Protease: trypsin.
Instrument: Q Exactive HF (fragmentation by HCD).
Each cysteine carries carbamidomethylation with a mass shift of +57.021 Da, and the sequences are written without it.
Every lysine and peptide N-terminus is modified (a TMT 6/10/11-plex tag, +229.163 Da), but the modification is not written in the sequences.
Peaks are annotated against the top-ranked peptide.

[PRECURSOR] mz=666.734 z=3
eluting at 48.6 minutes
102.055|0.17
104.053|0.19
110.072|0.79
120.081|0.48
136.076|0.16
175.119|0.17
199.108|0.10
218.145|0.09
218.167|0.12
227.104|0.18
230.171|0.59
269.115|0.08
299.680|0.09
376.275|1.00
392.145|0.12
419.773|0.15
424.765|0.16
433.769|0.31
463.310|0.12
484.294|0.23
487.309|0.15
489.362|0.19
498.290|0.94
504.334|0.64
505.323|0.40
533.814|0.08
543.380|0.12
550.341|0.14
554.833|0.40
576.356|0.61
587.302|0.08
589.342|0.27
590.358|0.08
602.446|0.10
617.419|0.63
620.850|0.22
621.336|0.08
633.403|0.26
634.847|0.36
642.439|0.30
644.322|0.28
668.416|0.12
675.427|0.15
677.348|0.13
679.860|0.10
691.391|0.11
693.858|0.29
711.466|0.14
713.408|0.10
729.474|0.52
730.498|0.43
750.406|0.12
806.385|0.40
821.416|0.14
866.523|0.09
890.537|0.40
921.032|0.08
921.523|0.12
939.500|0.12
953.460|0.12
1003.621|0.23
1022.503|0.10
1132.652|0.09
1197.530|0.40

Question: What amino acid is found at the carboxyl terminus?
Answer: It is lysine (K).

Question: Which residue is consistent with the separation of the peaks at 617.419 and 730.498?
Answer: A difference of 113.079 is observed; it matches leucine or isoleucine (L/I), residue mass 113.084.

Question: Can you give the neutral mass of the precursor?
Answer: The value is 1997.180 Da, the product of (m/z − 1.00728) and 3.

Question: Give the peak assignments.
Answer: 376.275 = y1, 504.334 = y2, 617.419 = y3, 730.498 = y4, 890.537 = y5, 1003.621 = y6, 1132.652 = y7, 642.439 = b4, 729.474 = b5, 866.523 = b6, 433.769 = b6^2+, 498.290 = b7^2+, 554.833 = b8^2+, 634.847 = b9^2+, 691.391 = b10^2+, 487.309 = y2-NH3, 711.466 = b5-H2O, 424.765 = b6-H2O^2+, 102.055 = imm E, 110.072 = imm H, 230.171 = whole tag

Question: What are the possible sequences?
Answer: LSLVSHELCLLQK
Estimated probability: 99%

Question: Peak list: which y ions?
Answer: y1, y2, y3, y4, y5, y6 and y7.

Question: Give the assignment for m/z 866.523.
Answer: The ion at m/z 866.523 is b6, corresponding to the first 6 residues (LSLVSH), charge 1+.